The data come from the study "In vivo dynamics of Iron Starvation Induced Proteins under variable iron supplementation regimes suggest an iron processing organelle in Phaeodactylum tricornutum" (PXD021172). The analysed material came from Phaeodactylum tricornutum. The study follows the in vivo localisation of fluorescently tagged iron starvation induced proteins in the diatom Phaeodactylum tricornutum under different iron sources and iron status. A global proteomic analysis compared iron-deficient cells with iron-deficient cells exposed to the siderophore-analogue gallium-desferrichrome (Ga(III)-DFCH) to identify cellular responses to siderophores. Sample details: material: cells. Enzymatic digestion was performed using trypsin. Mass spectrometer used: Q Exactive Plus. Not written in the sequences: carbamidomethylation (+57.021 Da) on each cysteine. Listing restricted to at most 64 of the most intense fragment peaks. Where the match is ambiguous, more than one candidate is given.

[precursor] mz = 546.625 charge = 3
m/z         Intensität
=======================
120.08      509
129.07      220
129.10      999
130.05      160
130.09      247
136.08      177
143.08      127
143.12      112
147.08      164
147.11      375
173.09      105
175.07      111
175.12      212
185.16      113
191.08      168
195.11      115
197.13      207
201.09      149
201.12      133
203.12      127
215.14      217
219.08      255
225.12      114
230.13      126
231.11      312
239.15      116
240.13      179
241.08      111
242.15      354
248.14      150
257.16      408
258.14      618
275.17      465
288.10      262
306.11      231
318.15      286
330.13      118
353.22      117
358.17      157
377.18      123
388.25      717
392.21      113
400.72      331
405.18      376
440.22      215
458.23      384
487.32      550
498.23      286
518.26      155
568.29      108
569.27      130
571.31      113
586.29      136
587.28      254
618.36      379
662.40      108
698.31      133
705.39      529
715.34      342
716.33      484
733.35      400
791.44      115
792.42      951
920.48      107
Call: QFKAEEISSMVLQK
Posterior probability: 0.99
PTMs: none | Matched intensity: 73% | Bond coverage: 8 of 13 | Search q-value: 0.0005 | Source protein: Protein heat shock protein Hsp70 (HSP70A, B7FQ84) | Position in protein: 115-128 | Species: Phaeodactylum tricornutum | Stretches of unproven order: Q1-E6
Marked peaks: 147.11: y1 | 275.17: y2 | 388.25: y3 | 487.32: y4 | 618.36: y5 | 705.39: y6 | 792.42: y7 | 733.35: b6 | 129.10: y1-H2O | 130.09: y1-NH3 | 257.16: y2-H2O | 258.14: y2-NH3 | 458.23: b4-NH3 | 586.29: b5-H2O | 587.28: b5-NH3 | 715.34: b6-H2O | 716.33: b6-NH3 | 358.17: b6-H2O 2+ | 248.14: a2 | 147.08: int. SS-CO | 173.09: int. AE-CO | 175.07: int. SS | 191.08: int. SM-CO | 201.09: int. AE | 201.12: int. IS | 203.12: int. MV-CO | 219.08: int. SM | 231.11: int. MV | 242.15: int. LQ | 288.10: int. SSM-H2O | 306.11: int. SSM | 318.15: int. SMV | 330.13: int. AEE | 405.18: int. SSMV | 120.08: imm(F)